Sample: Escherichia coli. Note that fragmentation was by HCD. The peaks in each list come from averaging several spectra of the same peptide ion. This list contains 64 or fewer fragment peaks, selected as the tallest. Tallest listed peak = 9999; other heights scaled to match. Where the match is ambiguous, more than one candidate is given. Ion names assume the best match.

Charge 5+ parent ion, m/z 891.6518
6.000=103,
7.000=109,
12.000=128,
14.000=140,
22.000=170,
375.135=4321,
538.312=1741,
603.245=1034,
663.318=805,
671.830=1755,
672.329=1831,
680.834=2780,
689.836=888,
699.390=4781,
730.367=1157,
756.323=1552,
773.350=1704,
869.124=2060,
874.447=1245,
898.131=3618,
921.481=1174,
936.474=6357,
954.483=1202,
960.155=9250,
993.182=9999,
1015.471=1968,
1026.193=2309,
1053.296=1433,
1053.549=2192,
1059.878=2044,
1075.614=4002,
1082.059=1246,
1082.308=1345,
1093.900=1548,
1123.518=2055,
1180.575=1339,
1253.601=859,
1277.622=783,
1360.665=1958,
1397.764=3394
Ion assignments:
1397.76  y13
699.39  y13^2
869.12  y23^3
898.13  y24^3 +S
936.47  y25^3 +D
960.16  y26^3 +A
993.18  y27^3 +V
1026.19  y28^3 +V
1059.88  y29^3 +T
375.14  b3 +MNE
603.25  b5 +LD
773.35  b7 +GI
1277.62  b11
689.84  b12^2 +T
756.32  b7-NH3
680.83  b12-H2O^2
730.37  b13-H2O^2
Peptide call: MNELDGIKQFTTVVADSGDIESIRHYHPQDATTNPSLLLK (very likely, 90%)
PTMs: none
Elemental formula: C194H309N53O65S
Calculated mass: 4453.2224 Da
Bonds covered: 11 of 39